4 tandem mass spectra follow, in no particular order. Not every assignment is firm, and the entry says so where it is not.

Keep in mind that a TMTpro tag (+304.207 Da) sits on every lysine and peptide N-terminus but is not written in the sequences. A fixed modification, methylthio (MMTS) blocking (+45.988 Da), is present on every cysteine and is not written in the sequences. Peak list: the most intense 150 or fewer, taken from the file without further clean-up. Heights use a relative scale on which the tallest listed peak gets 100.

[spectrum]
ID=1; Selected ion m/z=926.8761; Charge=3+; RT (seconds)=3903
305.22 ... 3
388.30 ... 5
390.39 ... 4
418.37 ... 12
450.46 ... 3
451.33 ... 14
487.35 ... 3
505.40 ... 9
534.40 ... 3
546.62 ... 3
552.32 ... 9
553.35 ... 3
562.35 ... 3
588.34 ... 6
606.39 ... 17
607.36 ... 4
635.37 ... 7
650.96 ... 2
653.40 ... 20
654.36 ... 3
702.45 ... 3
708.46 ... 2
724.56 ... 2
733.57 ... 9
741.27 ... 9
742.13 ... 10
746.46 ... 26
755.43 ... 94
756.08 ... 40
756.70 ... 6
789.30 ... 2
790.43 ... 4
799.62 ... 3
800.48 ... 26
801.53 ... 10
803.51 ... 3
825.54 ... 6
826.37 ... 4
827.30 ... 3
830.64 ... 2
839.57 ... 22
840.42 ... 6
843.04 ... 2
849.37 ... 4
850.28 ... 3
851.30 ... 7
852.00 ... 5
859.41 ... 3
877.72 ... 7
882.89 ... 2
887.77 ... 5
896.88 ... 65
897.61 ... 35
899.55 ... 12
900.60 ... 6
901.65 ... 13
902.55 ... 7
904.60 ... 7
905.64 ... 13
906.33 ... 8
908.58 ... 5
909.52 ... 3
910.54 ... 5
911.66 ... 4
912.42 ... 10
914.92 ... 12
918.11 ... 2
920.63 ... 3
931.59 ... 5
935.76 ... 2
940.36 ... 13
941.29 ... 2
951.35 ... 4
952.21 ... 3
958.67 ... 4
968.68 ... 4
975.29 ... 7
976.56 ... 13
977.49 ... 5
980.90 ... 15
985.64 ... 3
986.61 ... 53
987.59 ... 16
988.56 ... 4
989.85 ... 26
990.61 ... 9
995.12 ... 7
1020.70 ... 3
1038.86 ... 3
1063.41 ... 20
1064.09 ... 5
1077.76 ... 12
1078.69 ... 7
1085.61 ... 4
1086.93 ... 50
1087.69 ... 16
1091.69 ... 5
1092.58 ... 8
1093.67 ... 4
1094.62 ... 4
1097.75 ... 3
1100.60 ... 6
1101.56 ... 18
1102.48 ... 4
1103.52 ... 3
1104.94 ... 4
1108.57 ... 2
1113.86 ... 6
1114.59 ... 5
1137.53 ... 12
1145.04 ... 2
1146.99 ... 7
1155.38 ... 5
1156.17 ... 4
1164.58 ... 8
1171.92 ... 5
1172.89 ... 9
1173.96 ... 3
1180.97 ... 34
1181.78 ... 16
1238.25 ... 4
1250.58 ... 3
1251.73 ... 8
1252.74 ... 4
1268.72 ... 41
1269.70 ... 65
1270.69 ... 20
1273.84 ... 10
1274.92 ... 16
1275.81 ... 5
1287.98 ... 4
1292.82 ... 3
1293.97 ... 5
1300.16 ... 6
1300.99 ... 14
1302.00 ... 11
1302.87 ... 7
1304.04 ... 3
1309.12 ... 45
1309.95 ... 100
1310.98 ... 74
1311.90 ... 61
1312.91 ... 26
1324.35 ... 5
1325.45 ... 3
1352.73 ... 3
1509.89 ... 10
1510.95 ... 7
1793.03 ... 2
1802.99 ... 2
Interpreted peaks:
y1 +K 451.33
y2 +T 552.32
y3 +T 653.40
y4 +F 800.48
y5 +V 899.55
y6 +S 986.61
y7 +N[Deamidated] 1101.56
y9 +PA 1269.70
y11 +TK 1802.99
y13²⁺ +SV 995.12
y15²⁺ +PS 1086.93
y16²⁺ +T 1137.53
y17²⁺ +S 1180.97
b1 +L 418.37
b2 +S 505.40
b3 +T 606.39
b5 +PS 790.43
b7 +SV 976.56
b8 +T 1077.76
b9 +K 1509.89
b9²⁺ 755.43
b11²⁺ +PA 839.57
b12 +N[Deamidated] 1793.03
b12²⁺ 896.88
b13²⁺ +S 940.36
b15²⁺ +VF 1063.41
b17²⁺ +TT 1164.58
y2-H2O 534.40
y9-H2O 1251.73
b2-H2O 487.35
b3-H2O 588.34
b9-H2O²⁺ 746.46
a1 390.39
y2+i 553.35
b3+i 607.36
y3+i 654.36
y4+i 801.53
y5+i 900.60
b7+i 977.49
y6+i 987.59
b8+i 1078.69
y7+i 1102.48
y9-H2O+i 1252.74
y9+i 1270.69
b9+i 1510.95
Possible sequences:
1) LSTPSSVTKPAN[Deamidated]SVFTTK | 0.98
Mods: deamidation on N12 | Matched intensity: 44%

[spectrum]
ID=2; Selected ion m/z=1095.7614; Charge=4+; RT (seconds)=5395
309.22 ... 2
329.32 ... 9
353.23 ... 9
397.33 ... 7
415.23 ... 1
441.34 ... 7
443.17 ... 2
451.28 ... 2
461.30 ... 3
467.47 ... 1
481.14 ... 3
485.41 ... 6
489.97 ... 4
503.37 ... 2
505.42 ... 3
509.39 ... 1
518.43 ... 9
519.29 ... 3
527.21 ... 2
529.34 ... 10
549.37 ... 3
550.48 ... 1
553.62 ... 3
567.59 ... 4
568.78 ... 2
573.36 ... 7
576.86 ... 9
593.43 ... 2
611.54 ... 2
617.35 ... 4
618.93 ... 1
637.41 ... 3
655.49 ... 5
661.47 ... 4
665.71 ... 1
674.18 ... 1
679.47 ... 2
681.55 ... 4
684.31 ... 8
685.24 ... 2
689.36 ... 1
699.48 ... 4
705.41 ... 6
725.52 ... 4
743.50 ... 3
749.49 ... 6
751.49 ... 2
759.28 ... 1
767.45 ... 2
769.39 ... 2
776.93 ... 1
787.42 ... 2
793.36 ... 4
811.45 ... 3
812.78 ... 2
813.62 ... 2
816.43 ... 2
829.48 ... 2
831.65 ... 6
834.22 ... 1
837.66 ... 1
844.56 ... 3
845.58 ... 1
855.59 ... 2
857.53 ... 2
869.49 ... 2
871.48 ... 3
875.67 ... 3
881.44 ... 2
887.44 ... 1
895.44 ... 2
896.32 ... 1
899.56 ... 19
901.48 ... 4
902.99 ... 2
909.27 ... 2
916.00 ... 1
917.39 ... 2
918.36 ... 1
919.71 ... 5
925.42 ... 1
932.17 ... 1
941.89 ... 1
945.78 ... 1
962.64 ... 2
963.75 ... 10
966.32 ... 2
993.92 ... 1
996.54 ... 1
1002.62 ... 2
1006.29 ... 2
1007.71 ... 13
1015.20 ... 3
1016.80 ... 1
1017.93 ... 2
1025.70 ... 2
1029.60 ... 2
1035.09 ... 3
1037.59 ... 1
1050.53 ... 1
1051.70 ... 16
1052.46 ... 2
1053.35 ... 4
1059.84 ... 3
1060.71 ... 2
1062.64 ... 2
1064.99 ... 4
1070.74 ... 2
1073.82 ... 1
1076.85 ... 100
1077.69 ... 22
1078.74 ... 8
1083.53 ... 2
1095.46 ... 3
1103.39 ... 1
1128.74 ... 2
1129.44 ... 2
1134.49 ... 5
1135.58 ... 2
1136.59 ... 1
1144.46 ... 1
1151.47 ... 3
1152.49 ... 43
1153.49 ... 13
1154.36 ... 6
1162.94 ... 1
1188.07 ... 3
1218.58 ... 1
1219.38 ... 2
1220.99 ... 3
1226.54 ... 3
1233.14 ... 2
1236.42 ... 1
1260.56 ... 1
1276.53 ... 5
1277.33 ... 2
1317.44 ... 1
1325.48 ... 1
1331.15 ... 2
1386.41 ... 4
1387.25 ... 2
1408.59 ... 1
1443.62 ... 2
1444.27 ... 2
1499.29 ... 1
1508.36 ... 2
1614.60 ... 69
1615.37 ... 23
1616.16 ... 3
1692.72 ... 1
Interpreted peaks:
y4 829.48
y12²⁺ 844.56
y15²⁺ +VLE 1015.20
y21²⁺ 1386.41
y23²⁺ +ED 1508.36
y25²⁺ +PD 1614.60
y25³⁺ 1076.85
b3 +DCD 684.31
b7 1053.35
b8 +V 1152.49
b8²⁺ 576.86
y20-H2O³⁺ 899.56
b8-H2O 1134.49
b3+i 685.24
b8-H2O+i 1135.58
b8+i 1153.49
Possible sequences:
1) DCDPNTGVPDEDGYDDEYVLEDLEVTVSDHIQK with an M+1 precursor | 0.98
Mods: only the fixed ones | Matched intensity: 40%

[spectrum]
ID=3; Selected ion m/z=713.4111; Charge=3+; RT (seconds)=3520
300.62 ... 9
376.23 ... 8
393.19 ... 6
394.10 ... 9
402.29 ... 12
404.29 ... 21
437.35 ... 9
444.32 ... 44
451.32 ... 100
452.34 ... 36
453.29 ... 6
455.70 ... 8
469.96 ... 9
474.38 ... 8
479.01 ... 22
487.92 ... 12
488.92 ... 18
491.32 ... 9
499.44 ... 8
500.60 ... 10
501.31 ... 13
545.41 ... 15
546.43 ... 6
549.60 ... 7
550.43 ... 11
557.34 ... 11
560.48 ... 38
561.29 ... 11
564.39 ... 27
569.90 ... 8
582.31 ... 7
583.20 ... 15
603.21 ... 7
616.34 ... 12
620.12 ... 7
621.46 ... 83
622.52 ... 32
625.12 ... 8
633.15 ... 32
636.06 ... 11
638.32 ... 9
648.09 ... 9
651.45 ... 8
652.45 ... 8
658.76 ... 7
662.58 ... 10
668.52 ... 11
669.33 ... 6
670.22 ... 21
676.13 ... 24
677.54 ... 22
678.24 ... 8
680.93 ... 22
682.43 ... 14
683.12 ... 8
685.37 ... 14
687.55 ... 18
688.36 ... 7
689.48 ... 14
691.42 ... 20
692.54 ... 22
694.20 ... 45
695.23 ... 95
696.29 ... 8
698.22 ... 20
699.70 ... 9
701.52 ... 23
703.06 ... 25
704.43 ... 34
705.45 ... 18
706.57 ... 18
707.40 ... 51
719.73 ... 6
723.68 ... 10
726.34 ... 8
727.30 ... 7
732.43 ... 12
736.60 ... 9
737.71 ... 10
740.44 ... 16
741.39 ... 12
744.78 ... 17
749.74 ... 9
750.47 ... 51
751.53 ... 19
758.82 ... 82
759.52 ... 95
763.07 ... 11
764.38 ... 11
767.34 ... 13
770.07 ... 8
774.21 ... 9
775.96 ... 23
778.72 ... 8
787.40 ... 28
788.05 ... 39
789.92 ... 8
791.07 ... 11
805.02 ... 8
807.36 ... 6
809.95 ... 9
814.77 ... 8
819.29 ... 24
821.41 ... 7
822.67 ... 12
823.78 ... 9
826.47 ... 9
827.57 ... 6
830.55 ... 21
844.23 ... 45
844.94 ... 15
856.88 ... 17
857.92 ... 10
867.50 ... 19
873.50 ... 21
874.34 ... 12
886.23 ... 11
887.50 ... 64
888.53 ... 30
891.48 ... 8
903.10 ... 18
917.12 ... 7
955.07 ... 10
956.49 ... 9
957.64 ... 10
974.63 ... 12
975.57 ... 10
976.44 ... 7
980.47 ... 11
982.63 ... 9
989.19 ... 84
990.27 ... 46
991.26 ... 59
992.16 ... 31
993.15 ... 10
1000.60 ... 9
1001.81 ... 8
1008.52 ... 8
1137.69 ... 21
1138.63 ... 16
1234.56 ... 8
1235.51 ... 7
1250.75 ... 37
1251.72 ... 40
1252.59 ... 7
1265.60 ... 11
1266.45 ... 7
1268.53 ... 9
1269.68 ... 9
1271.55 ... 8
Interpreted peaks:
y1 +K 451.32
y2 +L 564.39
y3 +G 621.46
y4 +E 750.47
y5 +H 887.50
y5²⁺ 444.32
y6 +I 1000.60
y7²⁺ +Y 582.31
y8²⁺ +T 633.15
y13²⁺ 867.50
b1 +V 404.29
b2 +S 491.32
b6 873.50
b7 +T 974.63
b7²⁺ 487.92
b8 +Y 1137.69
b9 +I 1250.75
b10²⁺ +H 694.20
b11²⁺ +E 758.82
b12²⁺ +G 787.40
b13²⁺ +L 844.23
y4-H2O 732.43
y6-H2O 982.63
b8-H2O²⁺ or a3 560.48
p-H2O³⁺ 707.40
y1+i 452.34
y3+i 622.52
y4+i 751.53
b6+i 874.34
y5+i 888.53
b8+i 1138.63
Possible sequences:
1) VSPVGETYIHEGLK with an M+1 precursor | 0.99
Mods: only the fixed ones | Matched intensity: 37%

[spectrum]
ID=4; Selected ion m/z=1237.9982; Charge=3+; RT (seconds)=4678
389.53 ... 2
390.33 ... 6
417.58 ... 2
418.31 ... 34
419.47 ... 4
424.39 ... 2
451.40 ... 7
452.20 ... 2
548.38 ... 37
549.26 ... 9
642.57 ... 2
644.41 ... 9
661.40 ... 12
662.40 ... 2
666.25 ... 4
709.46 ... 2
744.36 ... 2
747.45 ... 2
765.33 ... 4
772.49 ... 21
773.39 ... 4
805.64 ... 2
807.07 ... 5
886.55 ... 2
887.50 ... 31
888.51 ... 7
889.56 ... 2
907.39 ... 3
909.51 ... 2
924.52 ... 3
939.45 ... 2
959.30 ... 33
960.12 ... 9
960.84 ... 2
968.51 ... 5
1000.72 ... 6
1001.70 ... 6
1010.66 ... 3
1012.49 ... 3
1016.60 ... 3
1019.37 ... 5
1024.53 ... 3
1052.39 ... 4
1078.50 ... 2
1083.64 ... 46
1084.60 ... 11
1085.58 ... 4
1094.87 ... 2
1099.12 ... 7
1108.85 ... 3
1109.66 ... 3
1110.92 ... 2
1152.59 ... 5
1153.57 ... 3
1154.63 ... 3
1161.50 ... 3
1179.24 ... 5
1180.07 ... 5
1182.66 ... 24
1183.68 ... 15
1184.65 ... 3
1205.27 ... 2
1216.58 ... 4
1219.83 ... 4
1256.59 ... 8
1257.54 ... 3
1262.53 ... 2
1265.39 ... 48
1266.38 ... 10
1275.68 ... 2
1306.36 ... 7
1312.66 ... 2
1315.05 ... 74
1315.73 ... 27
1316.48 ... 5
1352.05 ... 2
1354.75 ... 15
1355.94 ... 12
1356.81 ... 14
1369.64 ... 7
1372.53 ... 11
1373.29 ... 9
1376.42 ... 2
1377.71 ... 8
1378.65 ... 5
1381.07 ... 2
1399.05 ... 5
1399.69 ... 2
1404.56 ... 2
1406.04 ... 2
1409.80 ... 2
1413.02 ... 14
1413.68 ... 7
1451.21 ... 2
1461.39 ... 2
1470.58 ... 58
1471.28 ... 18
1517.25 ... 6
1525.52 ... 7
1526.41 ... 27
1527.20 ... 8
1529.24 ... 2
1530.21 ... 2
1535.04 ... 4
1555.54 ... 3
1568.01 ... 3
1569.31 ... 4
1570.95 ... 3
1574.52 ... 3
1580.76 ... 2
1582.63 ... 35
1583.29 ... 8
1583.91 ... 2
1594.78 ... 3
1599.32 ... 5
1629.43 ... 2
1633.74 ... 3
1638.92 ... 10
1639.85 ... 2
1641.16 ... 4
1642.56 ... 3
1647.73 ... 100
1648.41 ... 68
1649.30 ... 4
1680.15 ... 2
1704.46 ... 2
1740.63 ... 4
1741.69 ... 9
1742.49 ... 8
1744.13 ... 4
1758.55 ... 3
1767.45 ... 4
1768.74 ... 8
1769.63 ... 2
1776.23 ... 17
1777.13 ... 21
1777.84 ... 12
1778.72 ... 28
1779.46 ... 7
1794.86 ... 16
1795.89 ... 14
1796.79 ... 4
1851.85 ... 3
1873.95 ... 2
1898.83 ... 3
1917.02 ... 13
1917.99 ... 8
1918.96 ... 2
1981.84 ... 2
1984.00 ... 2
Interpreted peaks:
y1 +K 451.40
y2 +P 548.38
y3 +L 661.40
y5 +PE 887.50
y6 +L 1000.72
y9 +PQE 1354.75
y14 1917.02
y14²⁺ 959.30
y15²⁺ +D 1016.60
y20²⁺ 1265.39
y21²⁺ +V 1315.05
y22²⁺ +D 1372.53
y24²⁺ +PV 1470.58
y27²⁺ +PEQ 1647.73
b1 +L 418.31
b3 +PE 644.41
b4 +Q 772.49
b6 +PV 968.51
b7 +D 1083.64
b8 +V 1182.66
b14 1794.86
b19²⁺ 1179.24
b26²⁺ 1582.63
a1 390.33
b23²⁺ or y23-H2O²⁺ 1413.02
b1+i 419.47
y1+i 452.20
y2+i 549.26
y3+i 662.40
b4+i 773.39
y5+i 888.51
b7+i 1084.60
b8+i 1183.68
y9+i 1355.94
b14+i 1795.89
y14+i 1917.99
Possible sequences:
1) LPEQPVDVPSEIADSSMTRPQELPELPK with an M+1 precursor | 0.80
2) LPEQPVDVPSEIADSSMTRPQ[Deamidated]ELPELPK | 0.15

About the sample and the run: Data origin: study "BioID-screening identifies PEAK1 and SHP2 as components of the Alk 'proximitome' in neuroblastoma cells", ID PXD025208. This sample is of Homo sapiens origin. Streptavidin pull-down of biotinylated proteins, on-bead LysC/trypsin digestion, TMTpro 16-plex labelling, high-pH reversed-phase fractionation into 5 fractions; nanoLC C18 on Orbitrap Fusion Lumos, SPS-MS3 reporter quantitation. Experimental condition: strain: neuroblastoma cell line expressing inducible ALK-BirA*; material: cells; extract: streptavidin pull-down of biotinylated proteins. Digestion enzyme: trypsin. Fragmentation by CID; spectra measured on Orbitrap Fusion Lumos. Fragment m/z values are accurate only to about 0.5.